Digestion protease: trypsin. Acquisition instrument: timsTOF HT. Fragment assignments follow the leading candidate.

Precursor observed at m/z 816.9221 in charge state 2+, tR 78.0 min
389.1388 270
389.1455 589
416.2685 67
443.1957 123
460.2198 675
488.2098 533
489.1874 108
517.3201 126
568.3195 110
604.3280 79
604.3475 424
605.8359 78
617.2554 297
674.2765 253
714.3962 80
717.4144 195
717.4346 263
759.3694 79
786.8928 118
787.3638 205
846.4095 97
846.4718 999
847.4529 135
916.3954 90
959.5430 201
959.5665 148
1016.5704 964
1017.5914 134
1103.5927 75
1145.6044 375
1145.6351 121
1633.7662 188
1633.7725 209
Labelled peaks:
416.2685,y4
604.3475,y6
717.4346,y7
846.4718,y8
959.5430,y9
1016.5704,y10
1145.6044,y11
389.1455,b3
488.2098,b4
617.2554,b5
674.2765,b6
787.3638,b7
916.3954,b8
460.2198,a4
759.3694,a7
Sequence: [Gln->pyro-Glu]-QYNVEGIELSTGAIR 99%
Modifications: cyclisation to pyroglutamate on the N-terminus | Elemental formula: C71H113N19O25 | Precursor mass error: +8.7 ppm | Matched intensity: 72% | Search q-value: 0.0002 | Order taken from the database: Q1-N3, S10-T11, G12-R15